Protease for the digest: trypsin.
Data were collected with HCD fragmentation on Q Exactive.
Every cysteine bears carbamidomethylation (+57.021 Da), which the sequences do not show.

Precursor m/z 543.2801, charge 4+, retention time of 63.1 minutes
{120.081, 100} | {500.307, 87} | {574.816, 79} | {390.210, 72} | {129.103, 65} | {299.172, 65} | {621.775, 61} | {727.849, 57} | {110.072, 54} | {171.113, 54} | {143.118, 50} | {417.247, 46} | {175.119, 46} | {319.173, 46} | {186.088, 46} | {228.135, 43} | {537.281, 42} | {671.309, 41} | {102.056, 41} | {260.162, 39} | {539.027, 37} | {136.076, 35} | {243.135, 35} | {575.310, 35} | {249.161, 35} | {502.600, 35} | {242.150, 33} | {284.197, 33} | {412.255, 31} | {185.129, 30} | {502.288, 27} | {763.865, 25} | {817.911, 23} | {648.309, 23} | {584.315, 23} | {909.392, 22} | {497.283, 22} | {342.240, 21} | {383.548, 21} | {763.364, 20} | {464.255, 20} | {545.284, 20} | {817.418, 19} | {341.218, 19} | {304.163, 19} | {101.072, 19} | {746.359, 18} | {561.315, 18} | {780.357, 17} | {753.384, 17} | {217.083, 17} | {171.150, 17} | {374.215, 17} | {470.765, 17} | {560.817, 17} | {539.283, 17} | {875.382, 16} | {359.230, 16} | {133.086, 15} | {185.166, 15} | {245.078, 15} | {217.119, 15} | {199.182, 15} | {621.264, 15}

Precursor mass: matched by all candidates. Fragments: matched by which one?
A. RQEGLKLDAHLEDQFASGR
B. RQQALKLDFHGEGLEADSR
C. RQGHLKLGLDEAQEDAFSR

A
Matched b and y ions stand at 15 for A, 2 for B and 1 for C.

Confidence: very high, 99%
Identified fragments: 101.072 -> Q immonium; 102.056 -> E immonium; 110.072 -> H immonium; 120.081 -> F immonium; 175.119 -> y1+; 319.173 -> y3+; 383.548 -> b10+++; 390.210 -> y4+; 464.255 -> b12+++; 470.765 -> b8++; 497.283 -> b9-H2O++; 502.600 -> b13+++; 537.281 -> y5+; 539.027 -> p-NH3++++; 545.284 -> b14+++; 574.816 -> b10++; 584.315 -> b5+; 648.309 -> y6-NH3+; 753.384 -> b13++; 780.357 -> y7+; 817.418 -> b14++; 909.392 -> y8+